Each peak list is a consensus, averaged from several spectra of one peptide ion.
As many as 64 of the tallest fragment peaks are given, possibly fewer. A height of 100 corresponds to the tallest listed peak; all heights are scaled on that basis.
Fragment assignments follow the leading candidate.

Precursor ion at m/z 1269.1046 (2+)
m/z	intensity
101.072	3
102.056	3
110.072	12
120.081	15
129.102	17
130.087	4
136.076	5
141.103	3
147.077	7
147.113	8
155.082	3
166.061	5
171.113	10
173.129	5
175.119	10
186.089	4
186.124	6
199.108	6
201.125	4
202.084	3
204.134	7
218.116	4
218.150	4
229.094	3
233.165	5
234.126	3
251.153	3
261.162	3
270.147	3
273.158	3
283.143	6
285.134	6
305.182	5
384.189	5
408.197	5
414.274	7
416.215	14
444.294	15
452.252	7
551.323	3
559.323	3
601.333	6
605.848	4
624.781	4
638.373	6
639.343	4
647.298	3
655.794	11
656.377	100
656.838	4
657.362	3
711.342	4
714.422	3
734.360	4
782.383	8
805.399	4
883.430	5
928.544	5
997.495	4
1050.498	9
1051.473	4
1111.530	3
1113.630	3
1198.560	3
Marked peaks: y1-H2O 129.10 | immonium F 120.08 | y7 782.38 | y1 147.11 | y2 204.13 | y4 452.25 | y2-H2O 186.12 | y3 305.18 | y8 883.43 | y6 711.34 | y1-NH3 130.09 | a2 201.13 | y9 997.50 | y11 1198.56 | a1 102.06 | y12-H2O++ 647.30 | y10 1111.53 | y5 551.32
Top hit: EVGFM(+15.99)AGMMKKLSNNTAC(+57.02)VFTGK
Certainty: tentative
Also possible: EVGFMAGM(+15.99)MKKLSNNTAC(+57.02)VFTGK (doubtful); EVGFMAGMM(+15.99)KKLSNNTAC(+57.02)VFTGK (doubtful)
The fragments leave the site open.
Source protein: NADP-specific glutamate dehydrogenase (gdhA, P00370)
Protein's organism: Escherichia coli

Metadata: Sample: Escherichia coli. Peptides were fragmented with HCD.